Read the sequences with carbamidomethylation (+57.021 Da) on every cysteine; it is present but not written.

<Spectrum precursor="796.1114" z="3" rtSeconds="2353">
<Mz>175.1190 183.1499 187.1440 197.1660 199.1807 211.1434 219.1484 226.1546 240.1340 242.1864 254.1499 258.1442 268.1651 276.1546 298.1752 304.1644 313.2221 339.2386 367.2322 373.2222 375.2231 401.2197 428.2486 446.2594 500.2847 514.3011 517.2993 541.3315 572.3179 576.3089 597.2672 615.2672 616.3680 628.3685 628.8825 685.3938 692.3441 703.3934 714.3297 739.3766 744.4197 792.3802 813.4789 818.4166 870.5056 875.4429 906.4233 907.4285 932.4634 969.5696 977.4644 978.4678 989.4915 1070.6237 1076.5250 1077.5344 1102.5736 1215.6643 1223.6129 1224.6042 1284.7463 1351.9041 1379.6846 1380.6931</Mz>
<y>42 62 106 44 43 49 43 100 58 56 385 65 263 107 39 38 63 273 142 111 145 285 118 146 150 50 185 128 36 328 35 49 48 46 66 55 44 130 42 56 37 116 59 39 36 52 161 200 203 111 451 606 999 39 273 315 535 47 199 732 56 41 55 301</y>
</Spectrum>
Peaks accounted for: y(2) 276.1546; y(3) 375.2231; y(4) 446.2594; y(5) 517.2993; y(6) 616.3680; y(7) 703.3934; y(8) 818.4166; y(9) 875.4429; y(10) 932.4634; y(11) 989.4915; y(12) 1102.5736; y(13) 1215.6643; b(2) 242.1864; b(3) 313.2221; b(4) 428.2486; b(5) 541.3315; b(6) 628.3685; b(7) 685.3938; b(8) 813.4789; b(9) 870.5056; b(10) 969.5696; b(11) 1070.6237; b(13) 1284.7463; y(2)-18 258.1442
Rank 1: KLADLSGKGVTTIIGGGDSVAAVEK (very high)
Calculated monoisotopic mass: 2385.3115 Da
Share of listed intensity explained: 35%
Neutral mass: 2385.312 Da
Residues whose order the peaks leave open: K1-L2, E24-K25

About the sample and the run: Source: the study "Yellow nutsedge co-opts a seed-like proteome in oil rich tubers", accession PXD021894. Lipid droplet enriched and total cellular fractions were ethanol-precipitated, delipidated, solubilised in 5% SDS with 6 M urea, separated by SDS gel, digested with trypsin in-gel and cleaned on stage-tips; nanoLC-MS/MS on a Q Exactive HF. Experimental condition: organism: Cyperus esculentus var. sativus. Proteolysis: trypsin. Instrument: Q Exactive HF; fragmentation: HCD.